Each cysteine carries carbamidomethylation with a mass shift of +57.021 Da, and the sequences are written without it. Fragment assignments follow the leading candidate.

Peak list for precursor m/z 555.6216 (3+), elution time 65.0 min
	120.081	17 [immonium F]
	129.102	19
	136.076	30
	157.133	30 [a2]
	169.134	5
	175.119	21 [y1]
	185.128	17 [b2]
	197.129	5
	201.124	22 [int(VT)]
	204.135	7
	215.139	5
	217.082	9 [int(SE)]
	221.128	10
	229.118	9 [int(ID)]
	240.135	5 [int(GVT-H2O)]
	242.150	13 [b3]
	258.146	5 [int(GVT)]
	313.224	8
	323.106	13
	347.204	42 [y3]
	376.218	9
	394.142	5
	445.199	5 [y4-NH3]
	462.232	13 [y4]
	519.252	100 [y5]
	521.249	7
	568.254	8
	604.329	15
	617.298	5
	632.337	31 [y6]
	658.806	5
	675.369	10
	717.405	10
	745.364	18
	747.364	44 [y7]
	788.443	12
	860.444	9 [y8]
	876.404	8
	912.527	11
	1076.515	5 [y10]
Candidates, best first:
- ALGVTFSEIDIGDTAR, probability 0.99
Chemical formula: C72H117N19O26
Monoisotopic mass: 1663.8417 Da
Intensity explained: 64%
Bonds covered: 10 of 15
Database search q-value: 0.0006
Protein match: Glutamine-dependent NAD(+) synthetase (nadE, P9WJJ3)
Location: 418-433
Measured neutral mass: 1663.843 Da
Order not shown by the fragments: A1-L2, V4-F6, S7-E8, T14-A15

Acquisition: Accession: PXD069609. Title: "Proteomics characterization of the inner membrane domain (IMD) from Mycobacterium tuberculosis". Species: Mycobacterium tuberculosis TBR27. Conditions of this sample: material: inner membrane domain fraction; medium: Middlebrook 7H9 with OADC. The proteins underwent trypsin digestion. Instrument | Q Exactive.